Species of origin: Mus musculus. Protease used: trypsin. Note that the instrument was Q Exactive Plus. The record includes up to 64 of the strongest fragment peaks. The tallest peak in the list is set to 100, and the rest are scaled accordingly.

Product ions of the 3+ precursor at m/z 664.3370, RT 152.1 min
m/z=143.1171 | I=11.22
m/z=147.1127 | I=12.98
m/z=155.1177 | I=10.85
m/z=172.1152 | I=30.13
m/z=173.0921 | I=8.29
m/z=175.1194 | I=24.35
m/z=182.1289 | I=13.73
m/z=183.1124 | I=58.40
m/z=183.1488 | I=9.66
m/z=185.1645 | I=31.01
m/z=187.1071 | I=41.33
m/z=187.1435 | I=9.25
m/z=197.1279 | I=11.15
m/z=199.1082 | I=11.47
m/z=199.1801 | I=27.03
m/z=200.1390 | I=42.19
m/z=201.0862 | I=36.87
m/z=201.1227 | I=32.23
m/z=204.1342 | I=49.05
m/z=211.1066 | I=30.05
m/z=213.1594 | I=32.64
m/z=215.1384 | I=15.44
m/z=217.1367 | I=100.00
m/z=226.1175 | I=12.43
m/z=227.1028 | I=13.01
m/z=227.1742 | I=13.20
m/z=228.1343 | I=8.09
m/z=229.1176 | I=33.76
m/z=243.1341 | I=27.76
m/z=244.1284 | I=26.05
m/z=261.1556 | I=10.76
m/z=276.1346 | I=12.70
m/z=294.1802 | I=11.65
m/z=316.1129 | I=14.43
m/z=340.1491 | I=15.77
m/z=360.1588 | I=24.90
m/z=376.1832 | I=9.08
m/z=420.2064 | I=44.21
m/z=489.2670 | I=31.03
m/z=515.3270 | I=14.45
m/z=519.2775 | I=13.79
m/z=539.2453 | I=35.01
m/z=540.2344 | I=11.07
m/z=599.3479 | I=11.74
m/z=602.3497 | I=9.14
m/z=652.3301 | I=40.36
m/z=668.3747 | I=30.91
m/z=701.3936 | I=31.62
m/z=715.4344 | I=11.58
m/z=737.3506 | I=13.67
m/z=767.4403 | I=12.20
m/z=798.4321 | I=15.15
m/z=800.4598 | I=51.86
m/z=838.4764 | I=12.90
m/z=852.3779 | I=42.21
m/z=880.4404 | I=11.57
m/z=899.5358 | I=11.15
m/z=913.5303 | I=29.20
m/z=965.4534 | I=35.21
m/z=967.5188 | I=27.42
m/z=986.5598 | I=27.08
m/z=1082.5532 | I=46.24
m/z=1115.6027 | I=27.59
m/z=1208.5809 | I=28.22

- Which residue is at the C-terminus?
  Lysine (K)

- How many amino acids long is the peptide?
  Residues: 18.

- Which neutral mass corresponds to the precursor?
  1989.989 Da, from (m/z − 1.00728) × 3.

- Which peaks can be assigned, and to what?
  147.11 = y1, 187.11 = y2-NH3, 200.14 = a2, 204.13 = y2, 211.11 = b2-NH3, 228.13 = b2, 340.15 = b3-NH3, 420.21 = y4, 519.28 = y5, 539.25 = b5-H2O, 540.23 = b5-NH3, 652.33 = b6-H2O, 737.35 = y7, 852.38 = y8, 880.44 = b8-H2O, 965.45 = y9, 1208.58 = y11

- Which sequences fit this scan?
  QVEAELIDKLDSMVSEGK
Confidence in the match: 99%

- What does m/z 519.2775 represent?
  The m/z 519.2775 peak is y5, meaning the last 5 residues (VSEGK), charge 1+.